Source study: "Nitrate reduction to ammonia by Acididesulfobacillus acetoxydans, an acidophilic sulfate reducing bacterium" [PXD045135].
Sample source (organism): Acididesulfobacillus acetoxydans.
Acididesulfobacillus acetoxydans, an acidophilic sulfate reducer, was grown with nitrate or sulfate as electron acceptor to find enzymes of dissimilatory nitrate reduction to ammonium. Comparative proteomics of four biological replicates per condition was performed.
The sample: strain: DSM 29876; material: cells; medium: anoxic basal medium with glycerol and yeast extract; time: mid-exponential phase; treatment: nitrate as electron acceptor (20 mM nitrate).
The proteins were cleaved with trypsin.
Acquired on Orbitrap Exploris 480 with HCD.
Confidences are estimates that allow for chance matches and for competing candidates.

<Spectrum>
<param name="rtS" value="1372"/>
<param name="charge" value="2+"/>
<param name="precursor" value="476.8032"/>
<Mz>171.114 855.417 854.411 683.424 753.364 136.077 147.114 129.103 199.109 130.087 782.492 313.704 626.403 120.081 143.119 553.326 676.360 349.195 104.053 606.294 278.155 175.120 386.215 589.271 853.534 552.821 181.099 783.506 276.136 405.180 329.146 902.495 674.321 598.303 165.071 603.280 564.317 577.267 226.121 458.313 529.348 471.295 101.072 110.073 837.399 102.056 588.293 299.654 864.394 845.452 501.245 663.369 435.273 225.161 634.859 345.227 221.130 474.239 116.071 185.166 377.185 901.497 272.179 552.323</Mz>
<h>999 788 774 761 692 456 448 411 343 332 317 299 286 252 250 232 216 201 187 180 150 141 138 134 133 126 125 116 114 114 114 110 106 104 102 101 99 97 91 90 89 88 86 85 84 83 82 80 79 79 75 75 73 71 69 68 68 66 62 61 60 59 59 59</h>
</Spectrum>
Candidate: VAVGPALLGR
Estimated confidence: 99%
Molecular formula: C43H77N13O11
Calculated monoisotopic mass: 951.5866 Da
Precursor mass error: +5.6 ppm
Bond coverage: 8 of 9
Taxon: Acididesulfobacillus acetoxydans
Measured neutral mass: 951.592 Da
Annotation:
b2: 171.114
y7: 683.424
y8: 782.492
y6++: 313.704
y6: 626.403
a2: 143.119
y1: 175.120
y9: 853.534
internal GPA: 226.121
y4: 458.313
y5: 529.348
y3: 345.227